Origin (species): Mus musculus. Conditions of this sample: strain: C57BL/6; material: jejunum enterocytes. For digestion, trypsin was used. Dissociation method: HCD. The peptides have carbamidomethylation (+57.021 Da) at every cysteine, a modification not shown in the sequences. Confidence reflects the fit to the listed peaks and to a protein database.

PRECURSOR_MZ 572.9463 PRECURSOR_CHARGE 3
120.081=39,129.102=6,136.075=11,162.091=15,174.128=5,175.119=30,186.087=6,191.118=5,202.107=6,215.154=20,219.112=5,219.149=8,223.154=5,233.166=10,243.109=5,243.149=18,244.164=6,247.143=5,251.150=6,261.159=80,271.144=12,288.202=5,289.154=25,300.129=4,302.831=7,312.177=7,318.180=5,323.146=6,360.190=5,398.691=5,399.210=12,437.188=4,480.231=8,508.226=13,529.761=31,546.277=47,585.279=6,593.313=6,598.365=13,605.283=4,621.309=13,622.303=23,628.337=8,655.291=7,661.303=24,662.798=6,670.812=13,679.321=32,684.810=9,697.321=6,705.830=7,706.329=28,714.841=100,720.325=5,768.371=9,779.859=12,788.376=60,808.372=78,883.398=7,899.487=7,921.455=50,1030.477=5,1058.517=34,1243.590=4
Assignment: [+42.0106]-VFANGQHLFDFSHR (likely)
Annotation: immonium F 120.081 | y1 175.119 | AN internal 186.087 | FA-CO internal 191.118 | FA internal 219.112 | HL-CO internal 223.154 | ANG internal 243.109 | HL internal 251.150 | a2 261.159 | b2-H2O 271.144 | b2 289.154 | NGQ internal 300.129 | y2 312.177 | GQH internal 323.146 | b3 360.190 | b7++ 398.691 | y3 399.210 | NGQH internal 437.188 | y8++ 529.761 | y4 546.277 | y9-NH3++ 585.279 | y10++ 622.303 | y5 661.303 | y11-NH3++ 670.812 | y11++ 679.321 | y12-H2O++ 705.830 | y12-NH3++ 706.329 | y12++ 714.841 | y13-NH3++ 779.859 | y13++ 788.376 | y6 808.372 | y7 921.455 | y8 1058.517 | y10 1243.590